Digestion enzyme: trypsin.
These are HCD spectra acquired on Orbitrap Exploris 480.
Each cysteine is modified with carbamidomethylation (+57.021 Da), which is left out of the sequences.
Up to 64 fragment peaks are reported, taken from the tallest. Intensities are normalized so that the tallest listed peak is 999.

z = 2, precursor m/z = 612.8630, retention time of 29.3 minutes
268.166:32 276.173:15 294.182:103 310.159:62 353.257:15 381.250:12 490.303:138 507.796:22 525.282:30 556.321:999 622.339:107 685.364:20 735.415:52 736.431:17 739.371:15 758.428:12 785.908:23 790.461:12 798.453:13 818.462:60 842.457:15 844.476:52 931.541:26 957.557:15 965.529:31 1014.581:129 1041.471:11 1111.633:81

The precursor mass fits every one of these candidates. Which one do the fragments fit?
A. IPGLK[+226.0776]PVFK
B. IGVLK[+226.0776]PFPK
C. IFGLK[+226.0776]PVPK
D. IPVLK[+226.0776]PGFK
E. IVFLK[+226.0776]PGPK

Option A, IPGLK[+226.0776]PVFK. Matched b and y ions: 11 for A, 3 for B, 2 for C, 6 for D and 2 for E.

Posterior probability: 90%
Peak identities: {"y2": 294.182, "y4": 490.303, "y5": 844.476, "y6": 957.557, "y7": 1014.581, "y7 2+": 507.796, "y8": 1111.633, "y8 2+": 556.321, "b3": 268.166, "b4": 381.250, "b7": 931.541, "y2-H2O": 276.173, "a4": 353.257, "internal GLK[+226.0776]": 525.282, "internal PGLK[+226.0776]": 622.339, "internal PGLK[+226.0776]PV": 818.462}